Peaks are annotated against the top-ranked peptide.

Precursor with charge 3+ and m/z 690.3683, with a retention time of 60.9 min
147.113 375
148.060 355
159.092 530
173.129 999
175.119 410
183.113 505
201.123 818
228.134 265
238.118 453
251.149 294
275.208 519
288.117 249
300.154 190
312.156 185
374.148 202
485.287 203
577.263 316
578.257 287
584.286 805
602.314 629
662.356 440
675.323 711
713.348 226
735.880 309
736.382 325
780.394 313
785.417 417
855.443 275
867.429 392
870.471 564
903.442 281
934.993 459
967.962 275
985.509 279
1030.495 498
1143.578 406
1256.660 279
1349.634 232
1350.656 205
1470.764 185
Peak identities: y(1) (147.113), y(2) (275.208), y(5) (602.314), y(7) (867.429), y(8) (1030.495), y(9) (1143.578), y(10) (1256.660), y(12) (1470.764), y(12)^2 (735.880), y(13)^2 (785.417), y(15)^2 (870.471), y(16)^2 (934.993), y(17)^2 (985.509), b(2) (201.123), y(6)-NH3 (713.348), b(2)-H2O (183.113), b(3)-H2O (312.156), a(2) (173.129), int. TEG (288.117), int. EGL (300.154), y(12)^2 iso1 (736.382)
Proposed sequence: VTEGLVDVILYHQPDDKK
Estimated probability: 99%
Could also be: none
Elemental formula: C93H149N23O30
Precursor mass error: -0.5 ppm
Explained intensity: 56%
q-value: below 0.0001
Species: Mus musculus
Precursor neutral mass: 2068.083 Da
Residues the ladder does not order: G4-L5, D7-V8, H12-Q13, P14-D16

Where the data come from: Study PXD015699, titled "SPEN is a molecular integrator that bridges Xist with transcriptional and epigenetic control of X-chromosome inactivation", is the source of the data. The sample originates from Mus musculus. Sample details: material: nuclear extract; extract: GFP-trap immunoprecipitate. The peptides result from digestion with trypsin. Spectra were recorded on Q Exactive HF-X using HCD fragmentation.